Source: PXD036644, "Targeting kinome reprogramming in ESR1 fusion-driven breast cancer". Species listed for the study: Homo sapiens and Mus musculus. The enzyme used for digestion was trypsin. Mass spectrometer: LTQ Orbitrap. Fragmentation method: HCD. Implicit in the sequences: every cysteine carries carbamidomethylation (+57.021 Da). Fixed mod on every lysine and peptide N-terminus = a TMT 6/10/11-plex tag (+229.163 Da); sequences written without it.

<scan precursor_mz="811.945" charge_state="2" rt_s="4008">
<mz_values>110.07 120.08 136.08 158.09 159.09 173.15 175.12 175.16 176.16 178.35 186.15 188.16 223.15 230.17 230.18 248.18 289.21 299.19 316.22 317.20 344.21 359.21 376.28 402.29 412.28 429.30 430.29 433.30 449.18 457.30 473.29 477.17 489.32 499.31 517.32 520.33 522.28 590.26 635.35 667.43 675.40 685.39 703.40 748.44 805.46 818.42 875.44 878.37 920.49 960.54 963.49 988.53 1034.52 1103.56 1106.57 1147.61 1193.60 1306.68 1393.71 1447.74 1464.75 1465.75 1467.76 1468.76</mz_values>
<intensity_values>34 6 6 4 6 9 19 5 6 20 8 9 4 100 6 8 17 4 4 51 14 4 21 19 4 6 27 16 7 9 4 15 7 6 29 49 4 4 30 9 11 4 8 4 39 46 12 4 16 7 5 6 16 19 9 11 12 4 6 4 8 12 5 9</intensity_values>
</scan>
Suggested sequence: SISWDGLDSGK
Probability: 0.99
Modified residues: only the fixed ones
Molecular formula: C66[13C]8H117N15[15N]2O23
Theoretical neutral mass: 1621.8717 Da
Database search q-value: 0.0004
Protein's organism: Homo sapiens
Cleavage: one end was not made by the enzyme
Order not fixed by the main ion series: none
Fragment matches: {"159.09": "imm W", "230.17": "intact tag", "289.21": "a_1", "317.20": "b_1", "376.28": "y_1", "402.29": "a_2", "412.28": "b_2-H2O", "430.29": "b_2", "433.30": "y_2", "489.32": "a_3", "499.31": "b_3-H2O", "517.32": "b_3", "520.33": "y_3", "635.35": "y_4", "675.40": "a_4", "685.39": "b_4-H2O", "703.40": "b_4", "748.44": "y_5", "805.46": "y_6", "818.42": "b_5", "875.44": "b_6", "920.49": "y_7", "960.54": "a_7", "988.53": "b_7", "1103.56": "b_8", "1106.57": "y_8", "1193.60": "y_9", "1306.68": "y_10"}